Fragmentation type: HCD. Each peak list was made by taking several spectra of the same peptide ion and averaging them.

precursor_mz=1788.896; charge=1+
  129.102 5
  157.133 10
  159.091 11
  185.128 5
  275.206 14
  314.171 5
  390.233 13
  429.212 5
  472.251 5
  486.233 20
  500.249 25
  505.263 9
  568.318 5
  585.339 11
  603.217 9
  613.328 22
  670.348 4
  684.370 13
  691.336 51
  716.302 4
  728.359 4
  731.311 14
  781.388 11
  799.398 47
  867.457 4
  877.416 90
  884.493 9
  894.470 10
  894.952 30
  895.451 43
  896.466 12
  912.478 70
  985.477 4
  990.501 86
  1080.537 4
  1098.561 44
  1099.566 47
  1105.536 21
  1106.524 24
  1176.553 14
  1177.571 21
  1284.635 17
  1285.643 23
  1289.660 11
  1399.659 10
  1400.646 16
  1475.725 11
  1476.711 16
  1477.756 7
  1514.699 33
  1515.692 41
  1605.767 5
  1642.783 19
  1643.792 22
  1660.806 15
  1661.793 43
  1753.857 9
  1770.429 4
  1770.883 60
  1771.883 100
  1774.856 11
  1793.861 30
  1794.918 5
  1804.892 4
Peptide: ALEWLADIWWDDKK (0.99)
Modified residues: none; Formula: C86H121N19O23; Stretches of unproven order: A1-L2
Explained peaks:
| m/z | ion |
|---|---|
| 129.102 | y1-H2O |
| 157.133 | a2 |
| 159.091 | W immonium |
| 185.128 | b2 |
| 275.206 | y2 |
| 314.171 | b3 |
| 390.233 | y3 |
| 429.212 | internal-LEW |
| 472.251 | a4 |
| 486.233 | internal-WLAD |
| 500.249 | b4 |
| 505.263 | y4 |
| 585.339 | a5 |
| 603.217 | internal-WWDD |
| 613.328 | b5 |
| 684.370 | b6 |
| 691.336 | y5 |
| 781.388 | b7-H2O |
| 799.398 | b7 |
| 877.416 | y6 |
| 884.493 | a8 |
| 894.470 | b8-H2O |
| 912.478 | b8 |
| 990.501 | y7 |
| 1080.537 | b9-H2O |
| 1098.561 | b9 |
| 1099.566 | b9 M+1 |
| 1105.536 | y8 |
| 1106.524 | y8 M+1 |
| 1176.553 | y9 |
| 1284.635 | b10 |
| 1285.643 | b10 M+1 |
| 1289.660 | y10 |
| 1399.659 | b11 |
| 1400.646 | b11 M+1 |
| 1475.725 | y11 |
| 1476.711 | y11 M+1 |
| 1514.699 | b12 |
| 1515.692 | b12 M+1 |
| 1642.783 | b13 |
| 1643.792 | b13 M+1 |
| 1770.883 | precursor-H2O |
| 1771.883 | precursor-NH3 |